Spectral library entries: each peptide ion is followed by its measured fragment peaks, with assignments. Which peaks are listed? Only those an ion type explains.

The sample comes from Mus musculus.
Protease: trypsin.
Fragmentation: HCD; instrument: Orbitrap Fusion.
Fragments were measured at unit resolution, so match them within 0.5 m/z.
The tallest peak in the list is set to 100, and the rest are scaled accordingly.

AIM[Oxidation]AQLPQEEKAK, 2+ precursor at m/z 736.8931
129.09 (23) [y1-H2O]
157.08 (35) [a2]
185.12 (23) [b2]
200.09 (12) [y2-H2O]
218.17 (13) [y2]
329.20 (16) [y3-NH3]
332.17 (37) [b3]
385.19 (18) [b4-H2O]
403.14 (23) [b4]
531.20 (18) [b5]
701.62 (22) [y12 2+]
829.45 (100) [y7]
830.48 (64) [y7 isotope]
942.52 (36) [y8]
1070.57 (10) [y9]
1127.47 (13) [b10]
1141.59 (31) [y10]
1142.67 (13) [y10 isotope]
Reliability: almost certain, 99%

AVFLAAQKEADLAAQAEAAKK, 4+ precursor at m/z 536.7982
120.19 (22) [immonium F]
129.08 (50) [y1-H2O]
143.07 (100) [a2]
171.01 (41) [b2]
318.13 (14) [b3]
346.23 (13) [y3]
417.31 (20) [y4]
617.17 (33) [y6]
701.31 (24) [b7]
722.61 (20) [y14 2+]
745.41 (29) [y7]
816.44 (39) [y8]
857.53 (33) [y17 2+]
887.65 (19) [y9]
914.21 (7) [y18 2+]
1000.74 (7) [y10]
1097.53 (5) [y11-H2O]
1115.68 (4) [y11]
1297.66 (3) [y13-H2O]
Reliability: almost certain, 99%

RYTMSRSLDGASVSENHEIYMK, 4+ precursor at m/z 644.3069
130.05 (26) [y1-NH3]
136.05 (37) [immonium Y]
147.00 (24) [y1]
278.20 (10) [y2]
410.87 (28) [y6 2+]
441.23 (14) [y3]
467.74 (15) [y7 2+]
498.22 (14) [b8 2+]
555.83 (59) [b9 2+]
576.11 (37) [y9 2+]
584.43 (15) [b10 2+]
663.59 (36) [b12 2+]
674.33 (100) [b18 3+]
712.29 (58) [b19 3+]
766.43 (24) [b20 3+]
820.68 (22) [b15 2+ or y6]
877.87 (34) [b16 2+]
934.32 (13) [y7]
1010.77 (14) [b18 2+]
1077.88 (8) [y19 2+]
1200.77 (4) [y21-H2O 2+]
Reliability: almost certain, 99%